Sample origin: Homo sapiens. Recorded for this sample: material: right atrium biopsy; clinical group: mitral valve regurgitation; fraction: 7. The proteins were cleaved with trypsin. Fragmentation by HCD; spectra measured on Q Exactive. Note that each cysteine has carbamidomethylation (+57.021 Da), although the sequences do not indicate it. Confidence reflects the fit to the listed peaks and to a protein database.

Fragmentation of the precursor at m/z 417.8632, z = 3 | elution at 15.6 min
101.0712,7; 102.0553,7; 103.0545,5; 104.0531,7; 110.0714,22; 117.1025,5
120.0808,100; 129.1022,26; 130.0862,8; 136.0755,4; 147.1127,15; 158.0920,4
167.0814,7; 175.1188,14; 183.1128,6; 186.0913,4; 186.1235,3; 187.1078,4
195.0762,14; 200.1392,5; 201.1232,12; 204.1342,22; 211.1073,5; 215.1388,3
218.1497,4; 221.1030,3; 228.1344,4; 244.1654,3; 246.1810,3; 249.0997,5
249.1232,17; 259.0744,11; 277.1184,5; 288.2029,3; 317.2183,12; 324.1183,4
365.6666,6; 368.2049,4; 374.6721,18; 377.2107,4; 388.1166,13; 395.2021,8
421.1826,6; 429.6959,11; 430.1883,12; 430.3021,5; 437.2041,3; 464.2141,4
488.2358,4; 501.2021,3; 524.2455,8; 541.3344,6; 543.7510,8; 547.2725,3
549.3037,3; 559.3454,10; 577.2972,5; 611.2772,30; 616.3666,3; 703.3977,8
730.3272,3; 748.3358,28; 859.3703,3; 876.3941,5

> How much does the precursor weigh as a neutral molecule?
It comes to 1250.568 Da, via (m/z − 1.00728) × 3.

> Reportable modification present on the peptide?
No modifications to list.

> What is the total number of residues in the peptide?
Number of residues: 10.

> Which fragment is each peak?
{"120.0808": "Imm-F", "611.2772": "y5", "748.3358": "y6", "110.0714": "Imm-H", "374.6721": "y6++", "249.1232": "a2", "175.1188": "y1", "430.1883": "y7-NH3++", "429.6959": "y7-H2O++", "395.2021": "y3", "543.7510": "y9-H2O++", "524.2455": "y4", "101.0712": "Imm-Q", "102.0553": "Imm-E", "365.6666": "y6-H2O++", "876.3941": "y7", "277.1184": "b2", "200.1392": "int(VQ-CO)", "488.2358": "y8++", "158.0920": "y1-NH3", "136.0755": "Imm-Y", "228.1344": "int(VQ)", "859.3703": "y7-NH3", "730.3272": "y6-H2O"}

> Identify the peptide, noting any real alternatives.
FEVQHSEGYR
Confidence in the match: confident

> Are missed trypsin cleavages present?
No site was missed.

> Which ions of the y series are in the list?
y1, y3, y4, y5, y6, y7 and y8.